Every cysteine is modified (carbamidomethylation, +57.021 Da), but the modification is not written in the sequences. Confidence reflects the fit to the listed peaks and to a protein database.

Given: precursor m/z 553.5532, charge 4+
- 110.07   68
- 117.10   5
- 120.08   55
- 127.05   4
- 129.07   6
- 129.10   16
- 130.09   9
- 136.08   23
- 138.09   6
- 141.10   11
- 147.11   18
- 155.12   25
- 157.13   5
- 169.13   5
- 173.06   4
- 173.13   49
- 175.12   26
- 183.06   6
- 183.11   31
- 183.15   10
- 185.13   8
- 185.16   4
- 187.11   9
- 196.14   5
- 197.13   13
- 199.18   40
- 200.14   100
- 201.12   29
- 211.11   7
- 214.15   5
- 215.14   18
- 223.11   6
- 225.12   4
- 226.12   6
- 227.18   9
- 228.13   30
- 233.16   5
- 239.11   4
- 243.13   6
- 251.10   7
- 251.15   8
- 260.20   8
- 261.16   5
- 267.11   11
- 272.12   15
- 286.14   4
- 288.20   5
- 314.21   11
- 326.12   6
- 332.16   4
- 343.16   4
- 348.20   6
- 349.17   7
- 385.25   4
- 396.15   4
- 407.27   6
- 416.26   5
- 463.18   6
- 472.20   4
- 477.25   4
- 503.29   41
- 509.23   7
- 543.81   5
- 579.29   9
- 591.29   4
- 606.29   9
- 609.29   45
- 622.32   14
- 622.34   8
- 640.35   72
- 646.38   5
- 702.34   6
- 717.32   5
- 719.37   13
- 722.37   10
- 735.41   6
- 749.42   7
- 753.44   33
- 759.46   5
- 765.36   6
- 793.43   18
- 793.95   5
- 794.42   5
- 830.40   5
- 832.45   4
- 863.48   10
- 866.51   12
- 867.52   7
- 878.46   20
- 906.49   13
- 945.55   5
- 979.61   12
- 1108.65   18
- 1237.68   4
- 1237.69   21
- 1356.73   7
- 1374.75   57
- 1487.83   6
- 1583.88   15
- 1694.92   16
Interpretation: NLGDVQPLHEEILLHSQLR
Probability correct: 0.99
Elemental formula: C97H159N29O30; Precursor error: +1.3 ppm; Backbone bonds with an ion: 12 of 18; Precursor neutral mass: 2210.184 Da; Residues whose order the peaks leave open: N1-L2, G3-P7
Peak identities: 200.14 -> a2, 640.35 -> y5, 110.07 -> immonium H, 1374.75 -> y11, 503.29 -> y4, 199.18 -> int. IL-CO, 753.44 -> y6, 228.13 -> b2, 175.12 -> y1, 1237.69 -> y10, 215.14 -> int. EI-CO, 1108.65 -> y9, 1694.92 -> y14-H2O, 272.12 -> int. GDV, 719.37 -> int. PLHEEI, 979.61 -> y8, 267.11 -> int. HE, 606.29 -> int. PLHEE, 227.18 -> int. IL, 251.15 -> int. LH, 622.34 -> y5-H2O, 509.23 -> int. LHEE, 1356.73 -> y11-H2O, 211.11 -> b2-NH3, 348.20 -> int. PLH, 226.12 -> int. QP, 735.41 -> y12-H2O++, 243.13 -> int. EI, 1487.83 -> y12, 288.20 -> y2, 416.26 -> y3, 477.25 -> int. PLHE, 225.12 -> int. EI-H2O, 286.14 -> int. LGD, 239.11 -> int. HE-CO, 396.15 -> int. HEE, 343.16 -> int. DVQ, 173.06 -> int. GD

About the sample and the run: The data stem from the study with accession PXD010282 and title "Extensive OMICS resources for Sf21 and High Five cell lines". The study's record names Spodoptera frugiperda and Trichoplusia ni. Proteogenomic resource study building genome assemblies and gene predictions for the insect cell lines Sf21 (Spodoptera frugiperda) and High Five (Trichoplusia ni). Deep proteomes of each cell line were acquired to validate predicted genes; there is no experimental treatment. The protease used was trypsin. These are deconvoluted peaks, so an ion of higher charge, the precursor included, can appear at its 1+ m/z.